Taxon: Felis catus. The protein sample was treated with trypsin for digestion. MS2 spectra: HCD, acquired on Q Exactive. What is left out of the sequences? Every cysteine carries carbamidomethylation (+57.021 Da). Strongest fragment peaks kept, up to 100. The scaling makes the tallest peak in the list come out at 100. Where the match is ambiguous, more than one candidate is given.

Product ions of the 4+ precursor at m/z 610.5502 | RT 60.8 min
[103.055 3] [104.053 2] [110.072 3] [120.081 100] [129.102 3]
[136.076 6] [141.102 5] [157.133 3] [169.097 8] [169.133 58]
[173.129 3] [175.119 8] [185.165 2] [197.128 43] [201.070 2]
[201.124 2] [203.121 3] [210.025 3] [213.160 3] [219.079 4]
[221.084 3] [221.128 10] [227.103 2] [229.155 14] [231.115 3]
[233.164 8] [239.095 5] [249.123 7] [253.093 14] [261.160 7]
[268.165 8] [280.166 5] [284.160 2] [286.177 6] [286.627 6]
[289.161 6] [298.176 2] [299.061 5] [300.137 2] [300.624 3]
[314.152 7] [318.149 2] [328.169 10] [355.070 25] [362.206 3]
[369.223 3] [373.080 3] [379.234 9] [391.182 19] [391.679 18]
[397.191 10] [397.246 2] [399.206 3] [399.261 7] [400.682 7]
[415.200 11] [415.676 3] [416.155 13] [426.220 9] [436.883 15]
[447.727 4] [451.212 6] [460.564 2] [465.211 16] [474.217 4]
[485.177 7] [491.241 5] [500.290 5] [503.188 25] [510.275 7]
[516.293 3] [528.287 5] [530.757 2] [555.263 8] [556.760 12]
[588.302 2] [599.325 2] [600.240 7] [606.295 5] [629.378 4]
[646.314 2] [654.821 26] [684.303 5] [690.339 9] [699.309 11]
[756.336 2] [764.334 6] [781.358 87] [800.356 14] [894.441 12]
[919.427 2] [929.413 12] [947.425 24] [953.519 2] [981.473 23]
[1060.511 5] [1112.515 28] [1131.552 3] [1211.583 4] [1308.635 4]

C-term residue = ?
Arginine, i.e. R.

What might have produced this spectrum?
  DHYSPVTFLAPVMSLPEEHNR: 0.99

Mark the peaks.
104.05 imm. M, 110.07 imm. H, 120.08 imm. F, 136.08 imm. Y, 141.10 AP-CO internal, 169.10 AP internal, 169.13 PV-CO internal, 173.13 VT-CO internal, 175.12 y1, 197.13 PV internal, 201.07 MS-H2O internal, 201.12 VT internal, 203.12 VM-CO internal, 219.08 MS internal, 221.13 TF-CO internal, 227.10 PE internal, 231.12 VM internal, 233.16 FL-CO internal, 249.12 TF internal, 253.09 b2, 261.16 FL internal, 268.17 APV internal, 280.17 PVT-H2O internal, 284.16 SPV internal, 289.16 y2, 298.18 PVT internal, 300.14 VMS-H2O internal, 300.62 b5++, 318.15 VMS internal, 328.17 PVM internal, 362.21 TFL internal, 391.18 y6++, 391.68 b7-H2O++, 399.21 APVM internal, 400.68 b7++, 415.20 PVMS internal, 416.16 b3, 426.22 y3, 436.88 y11+++, 447.73 y7++, 460.56 y12+++, 465.21 b8-H2O++, 474.22 b8++, 485.18 b4-H2O, 491.24 y8++, 503.19 b4, 528.29 PVMSL internal, 530.76 b9++, 555.26 y4, 556.76 y9++, 600.24 b5, 606.30 y10++, 646.31 y11-NH3++, 654.82 y11++, 684.30 y5, 690.34 y12++, 699.31 b6, 764.33 y6-NH3, 781.36 y6, 800.36 b7, 894.44 y7, 919.43 a8, 929.41 b8-H2O, 947.43 b8, 981.47 y8, 1060.51 b9, 1112.52 y9, 1131.55 b10, 1211.58 y10, 1308.64 y11

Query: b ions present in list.
b2, b3, b4, b5, b6, b7, b8, b9 and b10.

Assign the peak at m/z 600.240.
The ion b5 gives the peak at m/z 600.240; it corresponds to the first 5 residues (DHYSP), charge 1+.

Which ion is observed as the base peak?
For m/z 120.081, the assignment is imm. F: the immonium ion of phenylalanine.

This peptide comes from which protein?
Lipopolysaccharide-binding protein (LBP, A0ABI8A2Q5), residues 271 to 291.